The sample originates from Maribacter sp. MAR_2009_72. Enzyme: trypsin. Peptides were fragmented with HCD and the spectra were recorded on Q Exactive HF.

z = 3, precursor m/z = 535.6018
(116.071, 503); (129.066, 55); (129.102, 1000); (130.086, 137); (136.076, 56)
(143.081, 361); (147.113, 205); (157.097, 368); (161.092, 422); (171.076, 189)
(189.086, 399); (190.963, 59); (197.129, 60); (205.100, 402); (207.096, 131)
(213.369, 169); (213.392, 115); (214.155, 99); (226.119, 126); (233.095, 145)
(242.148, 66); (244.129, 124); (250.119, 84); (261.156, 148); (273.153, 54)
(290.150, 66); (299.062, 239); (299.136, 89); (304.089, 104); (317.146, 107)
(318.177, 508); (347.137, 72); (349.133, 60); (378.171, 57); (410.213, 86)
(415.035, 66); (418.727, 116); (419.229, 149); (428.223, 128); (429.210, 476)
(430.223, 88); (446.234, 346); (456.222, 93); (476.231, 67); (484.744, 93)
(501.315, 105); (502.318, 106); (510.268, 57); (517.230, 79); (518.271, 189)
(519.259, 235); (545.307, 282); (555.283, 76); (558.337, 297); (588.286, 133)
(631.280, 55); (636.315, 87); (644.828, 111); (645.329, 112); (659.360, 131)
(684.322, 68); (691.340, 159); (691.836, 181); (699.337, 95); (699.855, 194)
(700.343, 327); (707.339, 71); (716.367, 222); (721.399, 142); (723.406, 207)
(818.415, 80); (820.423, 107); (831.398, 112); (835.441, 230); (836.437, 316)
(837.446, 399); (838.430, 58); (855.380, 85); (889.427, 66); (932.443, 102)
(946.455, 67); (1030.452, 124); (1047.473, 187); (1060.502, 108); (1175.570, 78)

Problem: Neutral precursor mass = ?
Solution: 1603.784 Da. Working: subtract the proton mass 1.00728 from the m/z, then multiply by 3.

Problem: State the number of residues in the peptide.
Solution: It has 15 residues.

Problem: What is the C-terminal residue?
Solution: Lysine, symbol K.

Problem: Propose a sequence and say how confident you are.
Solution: STQIKDTDGNVQGNK [near certain]

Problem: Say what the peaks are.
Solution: 129.102 is y1-H2O, 130.086 is y1-NH3, 147.113 is y1, 161.092 is a2, 171.076 is b2-H2O, 189.086 is b2, 244.129 is y2-NH3, 261.156 is y2, 273.153 is y5^2, 299.136 is b3-H2O, 317.146 is b3, 318.177 is y3, 428.223 is y4-H2O, 429.210 is y4-NH3, 430.223 is b4, 446.234 is y4, 545.307 is y5, 588.286 is y11^2, 636.315 is y12-NH3^2, 644.828 is y12^2, 645.329 is y12^2 iso1, 699.337 is y7-NH3, 699.855 is y13-H2O^2, 700.343 is y13-NH3^2, 716.367 is y7, 831.398 is y8, 889.427 is b8, 932.443 is y9, 946.455 is b9, 1030.452 is y10-NH3, 1047.473 is y10, 1060.502 is b10, 1175.570 is y11

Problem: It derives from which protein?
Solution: Protein RecA (recA, A0A1H4LBG6, Maribacter dokdonensis), residues 230 to 244; number of other genes with the same peptide: 1.